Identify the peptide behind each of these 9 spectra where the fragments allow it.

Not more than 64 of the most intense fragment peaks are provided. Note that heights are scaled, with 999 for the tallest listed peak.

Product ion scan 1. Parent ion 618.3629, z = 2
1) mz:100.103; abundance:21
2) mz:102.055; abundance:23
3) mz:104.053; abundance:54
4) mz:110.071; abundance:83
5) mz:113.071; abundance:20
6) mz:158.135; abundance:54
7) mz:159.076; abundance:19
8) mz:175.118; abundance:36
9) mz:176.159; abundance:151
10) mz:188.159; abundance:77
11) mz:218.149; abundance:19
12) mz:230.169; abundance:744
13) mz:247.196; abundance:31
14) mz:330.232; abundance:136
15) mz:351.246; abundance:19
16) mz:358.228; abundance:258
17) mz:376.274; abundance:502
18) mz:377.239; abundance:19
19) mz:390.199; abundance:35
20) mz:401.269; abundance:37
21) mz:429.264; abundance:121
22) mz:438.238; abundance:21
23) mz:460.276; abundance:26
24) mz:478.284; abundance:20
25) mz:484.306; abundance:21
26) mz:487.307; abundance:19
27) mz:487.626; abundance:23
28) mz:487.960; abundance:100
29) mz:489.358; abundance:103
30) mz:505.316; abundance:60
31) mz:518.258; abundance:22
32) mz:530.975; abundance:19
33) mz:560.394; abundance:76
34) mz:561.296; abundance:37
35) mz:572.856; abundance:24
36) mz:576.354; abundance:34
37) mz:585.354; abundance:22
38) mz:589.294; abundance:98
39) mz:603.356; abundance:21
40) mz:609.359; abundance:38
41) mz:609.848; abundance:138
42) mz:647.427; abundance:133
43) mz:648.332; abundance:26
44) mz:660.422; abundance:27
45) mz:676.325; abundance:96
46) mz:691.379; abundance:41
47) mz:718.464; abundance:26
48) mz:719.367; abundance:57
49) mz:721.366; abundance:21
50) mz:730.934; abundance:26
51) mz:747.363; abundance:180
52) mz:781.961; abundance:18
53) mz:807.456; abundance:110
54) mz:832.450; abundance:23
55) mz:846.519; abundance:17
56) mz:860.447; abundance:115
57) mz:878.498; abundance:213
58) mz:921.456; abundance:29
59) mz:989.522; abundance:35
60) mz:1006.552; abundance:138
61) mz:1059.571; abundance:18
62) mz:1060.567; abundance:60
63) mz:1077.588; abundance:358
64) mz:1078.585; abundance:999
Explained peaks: 230.169 intact tag | 376.274 y1 | 358.228 b1 | 878.498 y6 | 747.363 b5 | 609.848 precursor-NH3++ | 330.232 a1 | 647.427 y4 | 429.264 b2 | 860.447 b6 | 807.456 y5 | 489.358 y2 | 589.294 b3 | 676.325 b4 | 560.394 y3 | 719.367 a5 | 609.359 precursor-H2O++ | 401.269 a2 | 561.296 a3 | 648.332 a4 | 832.450 a6
Leading candidate: [+229.1629]-QAC[+57.0215]SALK[+229.1629] (leaning); [+229.1629]-C[+57.0215]QASAIK[+229.1629] (doubtful)
Another sequence also explains some of the peaks.

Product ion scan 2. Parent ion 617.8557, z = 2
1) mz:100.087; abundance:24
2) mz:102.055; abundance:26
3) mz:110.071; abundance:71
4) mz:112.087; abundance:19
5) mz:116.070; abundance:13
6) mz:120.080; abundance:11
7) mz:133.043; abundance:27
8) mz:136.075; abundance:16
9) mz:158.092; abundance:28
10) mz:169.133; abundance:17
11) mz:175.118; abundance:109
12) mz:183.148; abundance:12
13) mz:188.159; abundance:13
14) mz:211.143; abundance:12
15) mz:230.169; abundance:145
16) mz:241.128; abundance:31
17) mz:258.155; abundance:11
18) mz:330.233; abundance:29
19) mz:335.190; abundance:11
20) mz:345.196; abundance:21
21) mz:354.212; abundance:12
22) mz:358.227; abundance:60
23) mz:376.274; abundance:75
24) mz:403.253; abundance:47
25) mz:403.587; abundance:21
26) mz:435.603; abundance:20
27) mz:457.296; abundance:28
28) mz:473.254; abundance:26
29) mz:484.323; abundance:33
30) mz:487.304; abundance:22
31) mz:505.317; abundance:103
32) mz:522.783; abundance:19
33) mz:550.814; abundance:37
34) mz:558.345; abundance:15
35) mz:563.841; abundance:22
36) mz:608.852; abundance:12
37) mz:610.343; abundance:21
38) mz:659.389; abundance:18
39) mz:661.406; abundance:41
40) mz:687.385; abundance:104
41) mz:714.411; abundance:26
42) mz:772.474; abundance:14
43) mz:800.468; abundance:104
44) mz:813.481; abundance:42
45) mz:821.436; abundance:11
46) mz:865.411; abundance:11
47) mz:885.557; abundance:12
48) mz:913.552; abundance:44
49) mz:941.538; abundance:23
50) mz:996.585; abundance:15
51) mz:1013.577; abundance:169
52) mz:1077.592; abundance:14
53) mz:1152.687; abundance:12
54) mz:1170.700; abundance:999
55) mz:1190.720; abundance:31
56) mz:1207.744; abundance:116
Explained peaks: 230.169 intact tag | 175.118 y1 | 800.468 b5 | 687.385 b4 | 358.227 b1 | 913.552 b6 | 813.481 y7-CH4SO | 484.323 y4-CH4SO | 330.233 a1 | 457.296 b2 | 158.092 y1-NH3 | 714.411 y6-CH4SO | 102.055 immonium E | 112.087 immonium R-NH3 | 659.389 a4 | 558.345 b3 | 996.585 b7-CH4SO | 772.474 a5 | 885.557 a6 | 608.852 precursor-H2O++ | 258.155 y2-CH4SO
Leading candidate: [+229.1629]-QVTELLM[+15.9949]R (fairly confident)
Backbone bonds with an ion: 7 of 7
From protein: Uncharacterized protein (NEMVEDRAFT_v1g167199, A7S6X0)
Organism: Nematostella vectensis
Order taken from the database: none

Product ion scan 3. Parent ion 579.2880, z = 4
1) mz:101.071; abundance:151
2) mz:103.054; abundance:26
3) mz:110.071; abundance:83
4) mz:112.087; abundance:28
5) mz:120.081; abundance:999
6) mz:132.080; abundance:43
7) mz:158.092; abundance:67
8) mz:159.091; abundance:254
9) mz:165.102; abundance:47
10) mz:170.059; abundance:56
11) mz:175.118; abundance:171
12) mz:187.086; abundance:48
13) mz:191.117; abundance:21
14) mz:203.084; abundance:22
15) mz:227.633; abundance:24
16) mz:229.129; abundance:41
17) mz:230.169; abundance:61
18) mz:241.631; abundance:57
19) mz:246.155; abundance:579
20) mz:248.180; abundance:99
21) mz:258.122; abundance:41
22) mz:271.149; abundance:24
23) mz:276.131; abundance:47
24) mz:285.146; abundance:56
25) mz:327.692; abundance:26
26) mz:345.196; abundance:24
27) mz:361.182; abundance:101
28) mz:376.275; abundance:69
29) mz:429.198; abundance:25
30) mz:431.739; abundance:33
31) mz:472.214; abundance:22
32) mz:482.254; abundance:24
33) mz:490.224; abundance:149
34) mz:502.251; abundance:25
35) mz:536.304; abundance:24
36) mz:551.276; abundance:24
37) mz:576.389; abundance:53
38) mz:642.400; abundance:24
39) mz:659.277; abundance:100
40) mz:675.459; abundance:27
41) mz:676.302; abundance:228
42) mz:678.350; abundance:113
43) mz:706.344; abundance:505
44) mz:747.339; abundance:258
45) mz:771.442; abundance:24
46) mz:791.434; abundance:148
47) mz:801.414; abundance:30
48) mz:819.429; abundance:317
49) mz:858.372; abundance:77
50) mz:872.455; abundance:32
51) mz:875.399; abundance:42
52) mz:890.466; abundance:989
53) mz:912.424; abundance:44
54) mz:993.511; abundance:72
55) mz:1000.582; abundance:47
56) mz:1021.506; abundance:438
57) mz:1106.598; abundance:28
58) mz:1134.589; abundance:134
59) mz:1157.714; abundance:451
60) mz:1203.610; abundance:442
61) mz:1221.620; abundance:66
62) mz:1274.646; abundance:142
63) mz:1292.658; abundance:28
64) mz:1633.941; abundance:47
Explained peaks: 120.081 immonium F | 890.466 b6 | 246.155 y2 | 706.344 b4 | 1203.610 b9-H2O | 1021.506 b7 | 819.429 b5 | 747.339 y6 | 159.091 immonium W | 676.302 y5 | 175.118 y1 | 101.071 immonium Q | 490.224 y4 | 791.434 a5 | 1274.646 b10-H2O | 1134.589 b8 | 678.350 a4 | 361.182 y3 | 659.277 y5-NH3 | 110.071 immonium H | 858.372 y7-NH3 | 993.511 a7 | 158.092 y1-NH3 | 1221.620 b9 | 230.169 intact tag | 285.146 b3++ | 276.131 internal-FQ | 875.399 y7 | 229.129 y2-NH3 | 258.122 internal-AW | 872.455 b6-H2O | 801.414 b5-H2O | 1292.658 b10 | 112.087 immonium R-NH3 | 1106.598 a8 | 429.198 y7-H2O++ | 502.251 b7-H2O++ | 227.633 b2++ | 551.276 b3-H2O | 203.084 internal-AM | 472.214 y4-H2O
Leading candidate: [+229.1629]-HSDHIAMLSAFQAWEDAR (confident)
Backbone bonds with an ion: 16 of 17
From protein: RNA helicase (NEMVEDRAFT_v1g121518, A7SKC5)
Organism: Nematostella vectensis
Order taken from the database: H1-S2

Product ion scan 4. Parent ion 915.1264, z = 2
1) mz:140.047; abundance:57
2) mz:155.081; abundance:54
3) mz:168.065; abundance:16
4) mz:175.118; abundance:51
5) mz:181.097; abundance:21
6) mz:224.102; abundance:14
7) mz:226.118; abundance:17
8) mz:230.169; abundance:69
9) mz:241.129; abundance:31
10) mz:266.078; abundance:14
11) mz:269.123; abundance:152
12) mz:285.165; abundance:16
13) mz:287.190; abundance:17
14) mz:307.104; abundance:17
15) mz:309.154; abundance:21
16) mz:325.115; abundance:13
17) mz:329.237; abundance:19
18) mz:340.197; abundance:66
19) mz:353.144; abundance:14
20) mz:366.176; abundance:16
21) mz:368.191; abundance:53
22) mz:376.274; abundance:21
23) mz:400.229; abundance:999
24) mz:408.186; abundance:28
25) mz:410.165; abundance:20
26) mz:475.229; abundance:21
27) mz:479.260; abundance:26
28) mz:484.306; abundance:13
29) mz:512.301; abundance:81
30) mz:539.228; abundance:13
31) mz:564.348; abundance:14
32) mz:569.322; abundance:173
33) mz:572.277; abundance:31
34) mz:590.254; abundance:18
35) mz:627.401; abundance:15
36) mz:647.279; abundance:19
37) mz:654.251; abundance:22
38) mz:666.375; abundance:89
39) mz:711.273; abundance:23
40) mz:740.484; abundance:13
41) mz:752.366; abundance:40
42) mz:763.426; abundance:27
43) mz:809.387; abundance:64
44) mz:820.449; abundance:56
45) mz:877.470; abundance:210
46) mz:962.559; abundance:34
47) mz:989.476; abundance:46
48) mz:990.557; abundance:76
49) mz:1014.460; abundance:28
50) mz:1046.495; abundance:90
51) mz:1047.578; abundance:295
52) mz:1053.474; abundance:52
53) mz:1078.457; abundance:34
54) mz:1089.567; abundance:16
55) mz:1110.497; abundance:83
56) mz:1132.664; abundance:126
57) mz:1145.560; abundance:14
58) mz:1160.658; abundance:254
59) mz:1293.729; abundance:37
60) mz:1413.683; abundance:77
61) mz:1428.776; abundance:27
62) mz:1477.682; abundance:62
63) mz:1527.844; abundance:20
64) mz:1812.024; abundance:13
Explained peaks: -
Leading candidate: unidentified

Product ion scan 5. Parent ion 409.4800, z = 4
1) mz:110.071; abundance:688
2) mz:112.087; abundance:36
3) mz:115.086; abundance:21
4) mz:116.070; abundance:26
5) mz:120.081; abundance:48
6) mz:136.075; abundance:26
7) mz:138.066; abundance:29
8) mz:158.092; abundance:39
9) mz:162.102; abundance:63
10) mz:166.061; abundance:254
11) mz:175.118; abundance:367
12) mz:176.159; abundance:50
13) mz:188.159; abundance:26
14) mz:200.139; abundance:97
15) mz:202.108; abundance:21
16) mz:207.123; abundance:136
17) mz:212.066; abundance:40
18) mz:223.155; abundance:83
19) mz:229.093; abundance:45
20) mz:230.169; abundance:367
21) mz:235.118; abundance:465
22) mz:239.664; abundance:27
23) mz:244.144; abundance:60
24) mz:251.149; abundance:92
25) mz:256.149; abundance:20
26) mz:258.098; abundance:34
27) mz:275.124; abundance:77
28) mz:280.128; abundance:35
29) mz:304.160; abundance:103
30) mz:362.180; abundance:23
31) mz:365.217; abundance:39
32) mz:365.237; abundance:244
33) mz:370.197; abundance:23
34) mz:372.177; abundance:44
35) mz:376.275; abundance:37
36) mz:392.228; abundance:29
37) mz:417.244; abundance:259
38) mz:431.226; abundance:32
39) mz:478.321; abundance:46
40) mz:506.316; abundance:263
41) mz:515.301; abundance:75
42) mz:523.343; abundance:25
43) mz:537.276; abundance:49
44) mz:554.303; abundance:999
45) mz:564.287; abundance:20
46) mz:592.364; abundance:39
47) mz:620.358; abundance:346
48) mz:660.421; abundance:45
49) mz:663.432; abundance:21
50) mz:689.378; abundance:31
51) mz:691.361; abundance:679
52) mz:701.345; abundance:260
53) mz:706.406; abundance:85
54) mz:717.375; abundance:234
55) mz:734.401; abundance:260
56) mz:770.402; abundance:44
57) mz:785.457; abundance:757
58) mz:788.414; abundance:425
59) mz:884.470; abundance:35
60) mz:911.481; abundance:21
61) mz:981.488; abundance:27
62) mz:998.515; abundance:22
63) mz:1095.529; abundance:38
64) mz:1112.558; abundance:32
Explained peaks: 554.303 y4 | 110.071 immonium H | 691.361 y5 | 235.118 internal-PH | 788.414 y6 | 230.169 intact tag | 175.118 y1 | 620.358 b3 | 506.316 b2 | 734.401 b4 | 417.244 y3 | 365.237 a1 | 717.375 b4-NH3 | 207.123 internal-PH-CO | 304.160 y2 | 251.149 internal-HI | 706.406 a4 | 223.155 internal-HI-CO | 275.124 internal-HH | 537.276 y4-NH3 | 478.321 a2 | 229.093 internal-NN | 372.177 internal-PHH | 770.402 y6-H2O | 158.092 y1-NH3 | 592.364 a3 | 112.087 immonium R-NH3 | 884.470 y7-NH3 | 1112.558 y9-NH3 | 136.075 immonium Y | 998.515 y8-NH3
Leading candidate: [+229.1629]-YLNNLPHHIER (confident)
Backbone bonds with an ion: 9 of 10
From protein: Surfeit locus protein 2 (NEMVEDRAFT_v1g241645, A7RYV9)
Organism: Nematostella vectensis
Order taken from the database: Y1-L2

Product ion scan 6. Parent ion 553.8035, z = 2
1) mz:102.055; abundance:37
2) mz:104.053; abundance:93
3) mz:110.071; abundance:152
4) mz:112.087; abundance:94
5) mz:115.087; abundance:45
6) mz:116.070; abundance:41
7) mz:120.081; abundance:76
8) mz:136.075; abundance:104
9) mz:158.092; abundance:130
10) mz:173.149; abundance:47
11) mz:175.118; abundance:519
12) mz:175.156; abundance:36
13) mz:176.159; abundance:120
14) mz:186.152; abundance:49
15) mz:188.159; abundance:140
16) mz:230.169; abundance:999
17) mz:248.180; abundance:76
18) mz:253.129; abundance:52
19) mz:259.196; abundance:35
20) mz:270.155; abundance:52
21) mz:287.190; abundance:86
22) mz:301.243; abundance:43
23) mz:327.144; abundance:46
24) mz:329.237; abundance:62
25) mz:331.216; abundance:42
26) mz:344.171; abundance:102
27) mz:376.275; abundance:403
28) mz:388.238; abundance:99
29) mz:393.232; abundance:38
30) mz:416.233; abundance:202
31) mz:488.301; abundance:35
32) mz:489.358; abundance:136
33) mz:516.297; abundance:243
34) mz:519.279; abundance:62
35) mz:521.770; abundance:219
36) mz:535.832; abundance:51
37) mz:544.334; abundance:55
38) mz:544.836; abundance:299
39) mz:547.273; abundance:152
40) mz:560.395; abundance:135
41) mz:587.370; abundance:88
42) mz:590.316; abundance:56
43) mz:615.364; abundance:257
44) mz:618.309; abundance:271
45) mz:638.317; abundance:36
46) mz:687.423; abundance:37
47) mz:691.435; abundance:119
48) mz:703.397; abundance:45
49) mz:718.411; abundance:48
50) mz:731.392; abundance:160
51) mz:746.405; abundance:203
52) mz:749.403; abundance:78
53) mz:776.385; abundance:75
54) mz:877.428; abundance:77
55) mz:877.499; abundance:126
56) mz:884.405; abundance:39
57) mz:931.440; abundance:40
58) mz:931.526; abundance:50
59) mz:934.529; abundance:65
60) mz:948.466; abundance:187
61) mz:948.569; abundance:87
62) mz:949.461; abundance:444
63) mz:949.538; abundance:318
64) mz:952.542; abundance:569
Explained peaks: 230.169 intact tag | 175.118 y1 | 615.364 b4 | 516.297 b3 | 746.405 b5 | 158.092 y1-NH3 | 344.171 y2-NH3 | 388.238 b2 | 112.087 immonium R-NH3 | 104.053 immonium M | 587.370 a4 | 776.385 y6 | 718.411 a5 | 331.216 b1 | 488.301 a3
Leading candidate: [+229.1629]-TGQVMWR (fairly confident)
Backbone bonds with an ion: 6 of 6
From protein: ER membrane protein complex subunit 1 (NEMVEDRAFT_v1g234273, A7RNR6)
Organism: Nematostella vectensis
Order taken from the database: none

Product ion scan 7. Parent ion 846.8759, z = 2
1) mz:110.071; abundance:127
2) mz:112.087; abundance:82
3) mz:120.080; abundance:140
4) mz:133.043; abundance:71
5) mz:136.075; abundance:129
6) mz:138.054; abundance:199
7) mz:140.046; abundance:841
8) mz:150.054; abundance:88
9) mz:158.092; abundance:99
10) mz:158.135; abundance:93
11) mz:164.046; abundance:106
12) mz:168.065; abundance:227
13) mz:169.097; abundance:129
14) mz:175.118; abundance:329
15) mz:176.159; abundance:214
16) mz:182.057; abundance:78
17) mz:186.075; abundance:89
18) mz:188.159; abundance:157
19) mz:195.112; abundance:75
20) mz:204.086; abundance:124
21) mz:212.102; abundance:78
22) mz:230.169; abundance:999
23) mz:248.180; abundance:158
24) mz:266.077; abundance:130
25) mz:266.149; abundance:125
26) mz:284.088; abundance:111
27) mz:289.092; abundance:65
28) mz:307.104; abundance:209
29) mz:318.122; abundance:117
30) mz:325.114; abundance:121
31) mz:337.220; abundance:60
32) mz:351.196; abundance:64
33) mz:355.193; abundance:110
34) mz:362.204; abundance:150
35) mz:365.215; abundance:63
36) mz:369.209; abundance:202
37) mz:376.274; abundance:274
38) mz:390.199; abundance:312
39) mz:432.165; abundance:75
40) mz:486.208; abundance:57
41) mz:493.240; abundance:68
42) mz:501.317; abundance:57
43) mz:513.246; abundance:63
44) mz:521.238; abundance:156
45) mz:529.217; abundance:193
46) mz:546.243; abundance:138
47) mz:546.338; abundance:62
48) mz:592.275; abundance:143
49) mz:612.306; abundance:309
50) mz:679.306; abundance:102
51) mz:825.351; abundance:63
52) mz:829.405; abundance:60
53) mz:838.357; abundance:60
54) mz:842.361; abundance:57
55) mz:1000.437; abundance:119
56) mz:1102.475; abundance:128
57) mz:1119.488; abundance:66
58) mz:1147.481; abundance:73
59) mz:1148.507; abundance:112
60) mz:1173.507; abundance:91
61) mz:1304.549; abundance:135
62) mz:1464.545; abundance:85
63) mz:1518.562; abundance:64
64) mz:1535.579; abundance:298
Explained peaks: 230.169 intact tag | 175.118 y1 | 390.199 b1 | 529.217 y4-NH3 | 521.238 b2 | 362.204 a1 | 592.275 b3 | 120.080 immonium F | 546.243 y4 | 136.075 immonium Y | 1000.437 b7 | 318.122 y2-NH3 | 679.306 b4 | 158.092 y1-NH3 | 112.087 immonium R-NH3 | 432.165 y3-NH3 | 133.043 immonium C(cam) | 493.240 a2 | 838.357 precursor-NH3++
Leading candidate: [+229.1629]-C[+57.0215]MASYTGFPNC[+57.0215]R (fairly confident)
Backbone bonds with an ion: 7 of 11
From protein: Laminin EGF-like domain-containing protein (NEMVEDRAFT_v1g109158, A7S8P3)
Organism: Nematostella vectensis
Order taken from the database: Y5-G7, P9-C11

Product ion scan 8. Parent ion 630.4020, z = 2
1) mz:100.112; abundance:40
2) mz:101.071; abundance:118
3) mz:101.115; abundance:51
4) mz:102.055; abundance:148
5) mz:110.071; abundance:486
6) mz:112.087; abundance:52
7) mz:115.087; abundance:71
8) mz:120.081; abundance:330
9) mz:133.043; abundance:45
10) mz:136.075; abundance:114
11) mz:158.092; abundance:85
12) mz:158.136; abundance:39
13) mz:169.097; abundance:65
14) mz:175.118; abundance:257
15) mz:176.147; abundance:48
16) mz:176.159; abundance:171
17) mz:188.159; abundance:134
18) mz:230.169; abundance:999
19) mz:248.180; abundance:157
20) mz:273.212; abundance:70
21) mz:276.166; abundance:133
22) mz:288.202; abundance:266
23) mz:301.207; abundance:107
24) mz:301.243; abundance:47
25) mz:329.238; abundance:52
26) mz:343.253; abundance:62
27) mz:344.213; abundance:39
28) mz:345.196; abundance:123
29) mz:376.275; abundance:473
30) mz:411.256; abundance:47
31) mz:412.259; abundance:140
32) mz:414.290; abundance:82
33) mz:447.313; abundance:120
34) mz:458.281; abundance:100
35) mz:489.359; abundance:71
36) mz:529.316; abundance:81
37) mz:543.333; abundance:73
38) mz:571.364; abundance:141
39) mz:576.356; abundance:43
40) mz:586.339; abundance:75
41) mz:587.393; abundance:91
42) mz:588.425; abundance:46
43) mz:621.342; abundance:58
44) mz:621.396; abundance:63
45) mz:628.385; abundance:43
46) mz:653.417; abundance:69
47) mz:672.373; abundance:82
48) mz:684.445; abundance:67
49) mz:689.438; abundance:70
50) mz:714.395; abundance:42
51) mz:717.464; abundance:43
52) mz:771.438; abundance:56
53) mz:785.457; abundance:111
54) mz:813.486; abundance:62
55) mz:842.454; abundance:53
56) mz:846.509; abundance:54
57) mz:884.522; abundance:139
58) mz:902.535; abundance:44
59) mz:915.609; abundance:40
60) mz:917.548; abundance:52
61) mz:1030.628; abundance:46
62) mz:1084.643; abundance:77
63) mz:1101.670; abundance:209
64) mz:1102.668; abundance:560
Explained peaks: 230.169 intact tag | 376.275 y1 | 102.055 immonium E | 884.522 b6 | 414.290 b2 | 543.333 b3 | 489.359 y2 | 621.396 precursor-H2O++ | 343.253 b1 | 771.438 b5 | 846.509 y5 | 917.548 y6 | 717.464 y4
Leading candidate: [+229.1629]-LAEVELK[+229.1629] (doubtful); [+229.1629]-DLLLEAK[+229.1629] (doubtful)
Another sequence also explains some of the peaks.

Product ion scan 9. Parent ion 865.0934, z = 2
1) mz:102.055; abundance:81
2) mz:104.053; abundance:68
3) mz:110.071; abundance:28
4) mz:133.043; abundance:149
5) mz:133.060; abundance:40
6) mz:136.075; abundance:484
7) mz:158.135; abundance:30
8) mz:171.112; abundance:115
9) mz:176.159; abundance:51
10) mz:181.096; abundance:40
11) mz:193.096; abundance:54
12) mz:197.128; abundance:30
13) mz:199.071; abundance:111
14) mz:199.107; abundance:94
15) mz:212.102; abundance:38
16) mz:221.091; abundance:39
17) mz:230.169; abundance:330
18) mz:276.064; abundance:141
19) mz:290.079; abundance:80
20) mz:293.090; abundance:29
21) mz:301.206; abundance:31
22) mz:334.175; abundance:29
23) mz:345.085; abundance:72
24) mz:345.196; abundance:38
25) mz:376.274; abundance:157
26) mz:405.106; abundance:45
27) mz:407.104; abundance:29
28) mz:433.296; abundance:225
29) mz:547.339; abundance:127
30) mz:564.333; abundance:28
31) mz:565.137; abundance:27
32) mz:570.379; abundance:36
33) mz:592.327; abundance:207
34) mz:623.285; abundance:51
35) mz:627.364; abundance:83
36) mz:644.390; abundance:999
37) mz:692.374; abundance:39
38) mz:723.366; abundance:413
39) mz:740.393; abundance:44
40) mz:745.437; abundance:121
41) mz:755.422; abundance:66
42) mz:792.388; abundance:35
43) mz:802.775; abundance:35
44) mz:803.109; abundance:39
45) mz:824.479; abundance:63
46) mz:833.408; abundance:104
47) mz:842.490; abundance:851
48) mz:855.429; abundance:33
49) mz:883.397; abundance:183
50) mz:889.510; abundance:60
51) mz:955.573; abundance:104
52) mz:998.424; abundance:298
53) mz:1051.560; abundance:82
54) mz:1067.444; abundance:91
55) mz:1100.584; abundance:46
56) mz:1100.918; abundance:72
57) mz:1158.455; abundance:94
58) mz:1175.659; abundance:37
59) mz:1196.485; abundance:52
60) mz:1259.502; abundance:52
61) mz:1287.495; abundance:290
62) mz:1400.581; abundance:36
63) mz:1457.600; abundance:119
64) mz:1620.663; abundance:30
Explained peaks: -
Leading candidate: not identified

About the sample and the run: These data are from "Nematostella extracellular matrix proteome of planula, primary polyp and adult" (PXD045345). The material is from Nematostella vectensis. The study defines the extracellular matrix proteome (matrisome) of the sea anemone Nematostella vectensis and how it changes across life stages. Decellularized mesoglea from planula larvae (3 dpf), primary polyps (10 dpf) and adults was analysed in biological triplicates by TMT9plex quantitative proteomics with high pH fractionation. The proteins were cleaved with trypsin. MS/MS acquired on Q Exactive.